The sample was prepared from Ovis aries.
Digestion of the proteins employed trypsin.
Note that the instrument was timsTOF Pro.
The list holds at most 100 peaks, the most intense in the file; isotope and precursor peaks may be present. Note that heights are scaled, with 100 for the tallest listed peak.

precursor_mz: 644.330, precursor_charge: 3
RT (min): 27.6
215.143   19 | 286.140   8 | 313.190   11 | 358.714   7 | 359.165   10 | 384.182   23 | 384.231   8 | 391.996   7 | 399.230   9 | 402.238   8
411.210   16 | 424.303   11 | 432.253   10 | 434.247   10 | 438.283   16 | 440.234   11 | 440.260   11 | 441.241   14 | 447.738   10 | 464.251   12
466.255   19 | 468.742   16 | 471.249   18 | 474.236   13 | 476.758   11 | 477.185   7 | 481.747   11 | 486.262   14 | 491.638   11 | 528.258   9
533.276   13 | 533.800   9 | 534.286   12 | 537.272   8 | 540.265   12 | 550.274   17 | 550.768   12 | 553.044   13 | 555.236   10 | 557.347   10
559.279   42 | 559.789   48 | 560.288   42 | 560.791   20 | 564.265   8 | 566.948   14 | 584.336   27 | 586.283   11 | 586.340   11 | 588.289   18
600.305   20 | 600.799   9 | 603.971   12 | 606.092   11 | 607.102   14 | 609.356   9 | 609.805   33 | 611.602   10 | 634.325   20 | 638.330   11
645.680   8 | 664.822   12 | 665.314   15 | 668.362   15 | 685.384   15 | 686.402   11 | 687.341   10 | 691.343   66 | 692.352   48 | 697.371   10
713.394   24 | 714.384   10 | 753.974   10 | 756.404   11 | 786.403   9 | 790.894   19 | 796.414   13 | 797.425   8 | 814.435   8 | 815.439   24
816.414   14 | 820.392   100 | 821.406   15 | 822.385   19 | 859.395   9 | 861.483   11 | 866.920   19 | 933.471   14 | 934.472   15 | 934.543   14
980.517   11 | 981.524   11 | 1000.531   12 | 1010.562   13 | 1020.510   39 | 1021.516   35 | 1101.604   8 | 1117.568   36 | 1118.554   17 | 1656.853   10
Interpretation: GAKVDIETPSLEGTMTGPK 0.99
Modified residues: none | Elemental formula: C82H139N21O30S | Intensity explained: 41% | Backbone bonds with an ion: 11 of 18 | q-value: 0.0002
Peak annotations:
ion	m/z
int TPS	286.140
y4-18	384.231
y4	402.238
b9-17(2+)	447.738
b5	471.249
y5	533.276
y11-18(2+)	550.274
y11-17(2+)	550.768
y11(2+)	559.279
b6	584.336
y12(2+)	609.805
y6	634.325
precursor-18(3+)	638.330
y13-18(2+)	665.314
y7	691.343
y7 isotope	692.352
b7	713.394
b8-18	796.414
b8	814.435
y8	820.392
y9	933.471
y9 isotope	934.472
b10-18	980.517
b10-18 isotope	981.524
y10	1020.510
y10 isotope	1021.516
y11	1117.568
y16-18	1656.853